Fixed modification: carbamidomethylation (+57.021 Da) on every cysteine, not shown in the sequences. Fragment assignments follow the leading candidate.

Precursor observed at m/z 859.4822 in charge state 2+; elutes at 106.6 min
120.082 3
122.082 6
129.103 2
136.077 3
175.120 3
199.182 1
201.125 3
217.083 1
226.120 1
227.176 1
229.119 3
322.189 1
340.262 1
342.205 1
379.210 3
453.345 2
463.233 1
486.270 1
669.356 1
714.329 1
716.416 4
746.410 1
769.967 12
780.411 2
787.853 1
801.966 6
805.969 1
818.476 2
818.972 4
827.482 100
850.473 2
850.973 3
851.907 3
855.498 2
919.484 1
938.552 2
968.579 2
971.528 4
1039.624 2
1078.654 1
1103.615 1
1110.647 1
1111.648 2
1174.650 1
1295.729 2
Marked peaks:
- 175.120: y1 +R
- 322.189: y2 +F
- 780.411: y6
- 801.966: y14++
- 229.119: b2 +DL
- 342.205: b3 +L
- 669.356: b7
- 938.552: b9 +IR
- 716.416: y6-CH4SO
- 919.484: y7-NH3
- 1103.615: y9-NH3
- 1174.650: y10-NH3
- 769.967: y14-CH4SO++
- 201.125: a2
- 827.482: prec-CH4SO++
- 850.473: prec-H2O++
- 850.973: prec-NH3++
- 120.082: imm F
Top candidate: DLLGQAAIRPLTM[Oxidation]FR, probability 0.99
Mods: oxidation on M13 | Molecular formula: C76H128N22O21S | Calculated mass: 1716.9345 Da | Mass error: +8.9 ppm | Matched intensity: 74% | Precursor neutral mass: 1716.950 Da

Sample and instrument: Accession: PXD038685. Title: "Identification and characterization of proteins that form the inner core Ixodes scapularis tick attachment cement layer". Organisms in this study: Ixodes scapularis and Oryctolagus cuniculus. Conditions of this sample: extract: urea protein extract, trypsin digest. The protein sample was treated with trypsin for digestion. The measurements were made on Q Exactive HF.